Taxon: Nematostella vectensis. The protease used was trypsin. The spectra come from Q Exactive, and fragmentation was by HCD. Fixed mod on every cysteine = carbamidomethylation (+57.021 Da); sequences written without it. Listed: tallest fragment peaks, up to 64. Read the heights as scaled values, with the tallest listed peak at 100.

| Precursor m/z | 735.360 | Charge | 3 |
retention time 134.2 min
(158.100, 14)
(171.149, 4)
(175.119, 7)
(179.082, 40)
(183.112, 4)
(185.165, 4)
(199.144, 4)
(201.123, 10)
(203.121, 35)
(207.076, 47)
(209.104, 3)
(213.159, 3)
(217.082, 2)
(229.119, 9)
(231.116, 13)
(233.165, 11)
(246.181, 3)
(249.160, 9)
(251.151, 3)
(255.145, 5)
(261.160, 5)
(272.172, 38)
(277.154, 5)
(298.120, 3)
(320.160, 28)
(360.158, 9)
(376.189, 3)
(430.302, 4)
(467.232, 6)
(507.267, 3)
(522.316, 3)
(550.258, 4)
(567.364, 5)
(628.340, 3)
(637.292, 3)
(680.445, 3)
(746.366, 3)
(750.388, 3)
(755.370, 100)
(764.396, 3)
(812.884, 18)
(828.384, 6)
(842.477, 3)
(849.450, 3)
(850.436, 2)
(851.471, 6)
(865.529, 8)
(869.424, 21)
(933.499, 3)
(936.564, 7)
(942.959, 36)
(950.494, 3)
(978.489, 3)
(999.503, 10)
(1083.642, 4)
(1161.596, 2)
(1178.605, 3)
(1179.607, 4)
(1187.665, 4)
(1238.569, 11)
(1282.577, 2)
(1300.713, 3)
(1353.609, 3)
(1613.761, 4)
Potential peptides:
1) (carb)-YLFIDPLAERDTYYEPR, probability 0.90
Modified residues: carbamylation on the N-terminus | Chemical formula: C102H146N24O31 | Intensity explained: 65% | Observed mass: 2203.058 Da | Residues whose order the peaks leave open: P6-E9, R10-D11, T12-E15
Peaks accounted for:
mz,ion
175.119,y1+
179.082,a1+
201.123,ID-CO internal
207.076,b1+
217.082,DT internal
229.119,ID internal
233.165,LF-CO internal
255.145,y2-NH3+
261.160,LF internal
272.172,y2+
320.160,b2+
376.189,FID internal
467.232,b3+
550.258,y8++
746.366,y12-H2O++
755.370,y12++
812.884,y13++
828.384,y6+
869.424,y14++
942.959,y15++
999.503,y16++
1282.577,y10-NH3+